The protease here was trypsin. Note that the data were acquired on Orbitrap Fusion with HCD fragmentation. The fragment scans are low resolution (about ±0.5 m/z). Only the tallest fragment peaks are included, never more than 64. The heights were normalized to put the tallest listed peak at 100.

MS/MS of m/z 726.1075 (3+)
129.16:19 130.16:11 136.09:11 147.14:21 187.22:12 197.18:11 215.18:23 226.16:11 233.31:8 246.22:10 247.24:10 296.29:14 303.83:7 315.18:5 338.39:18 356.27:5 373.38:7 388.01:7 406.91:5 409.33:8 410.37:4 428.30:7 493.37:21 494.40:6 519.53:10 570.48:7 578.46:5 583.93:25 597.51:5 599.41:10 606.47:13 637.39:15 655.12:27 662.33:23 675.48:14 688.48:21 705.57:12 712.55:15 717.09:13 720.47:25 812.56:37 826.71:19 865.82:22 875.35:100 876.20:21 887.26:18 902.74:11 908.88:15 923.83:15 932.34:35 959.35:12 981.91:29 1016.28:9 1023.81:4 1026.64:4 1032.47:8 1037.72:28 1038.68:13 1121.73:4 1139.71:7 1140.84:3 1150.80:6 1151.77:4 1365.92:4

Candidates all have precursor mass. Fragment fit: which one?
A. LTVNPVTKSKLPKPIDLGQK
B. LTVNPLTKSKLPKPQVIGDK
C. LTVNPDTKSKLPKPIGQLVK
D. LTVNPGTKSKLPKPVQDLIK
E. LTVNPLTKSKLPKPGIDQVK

D, namely LTVNPGTKSKLPKPVQDLIK.

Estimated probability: 0.99
Peak identities: {"875.35": "y16^2+", "812.56": "y7", "932.34": "y17^2+", "981.91": "y18^2+", "1037.72": "y9", "655.12": "y18^3+", "583.93": "y16^3+", "720.47": "p-H2O^3+", "215.18": "b2", "147.14": "y1", "688.48": "y19^3+", "826.71": "y15^2+", "129.16": "y1-H2O", "296.29": "b3-H2O", "1038.68": "y9 M+1", "187.22": "a2 or y3^2+", "959.35": "b18^2+", "902.74": "b17^2+", "197.18": "b2-H2O", "599.41": "y5-NH3", "519.53": "y9^2+", "1032.47": "y19^2+", "1139.71": "b11", "428.30": "b4", "373.38": "y3", "570.48": "b11^2+", "1150.80": "y10", "356.27": "y3-NH3", "1151.77": "y10 M+1", "1026.64": "b10", "1121.73": "b11-H2O", "1365.92": "y12", "1140.84": "b11 M+1"}